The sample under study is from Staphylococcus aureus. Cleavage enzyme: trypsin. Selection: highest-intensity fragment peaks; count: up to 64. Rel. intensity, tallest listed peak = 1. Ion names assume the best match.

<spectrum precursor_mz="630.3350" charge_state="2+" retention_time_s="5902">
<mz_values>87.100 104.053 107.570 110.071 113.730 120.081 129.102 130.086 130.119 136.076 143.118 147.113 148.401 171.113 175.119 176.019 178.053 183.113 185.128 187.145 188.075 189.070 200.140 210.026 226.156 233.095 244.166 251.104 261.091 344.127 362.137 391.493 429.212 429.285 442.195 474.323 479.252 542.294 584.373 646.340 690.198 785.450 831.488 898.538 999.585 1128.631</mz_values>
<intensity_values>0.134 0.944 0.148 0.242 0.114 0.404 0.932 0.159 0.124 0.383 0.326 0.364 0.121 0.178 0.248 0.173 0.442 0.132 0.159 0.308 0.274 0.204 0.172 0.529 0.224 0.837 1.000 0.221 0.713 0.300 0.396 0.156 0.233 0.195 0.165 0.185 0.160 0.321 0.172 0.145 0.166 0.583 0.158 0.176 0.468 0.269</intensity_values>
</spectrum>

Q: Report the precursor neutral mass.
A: 1258.655 Da, found by subtracting 1.00728 from the m/z and multiplying the difference by 2.

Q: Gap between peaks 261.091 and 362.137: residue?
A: The observed gap, 101.046, agrees with the residue mass of threonine (T), 101.048.

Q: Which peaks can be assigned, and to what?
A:
244.166  y2+
104.053  immonium M
129.102  y1-H2O+
233.095  a2+
261.091  b2+
785.450  y7+
999.585  y9+
362.137  b3+
147.113  y1+
344.127  b3-H2O+
1128.631  y10+
429.212  int(NSIN)
226.156  y2-H2O+
898.538  y8+
584.373  y5+
130.086  y1-NH3+

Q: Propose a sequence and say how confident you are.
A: METLNSINIPK
Conf.: 0.99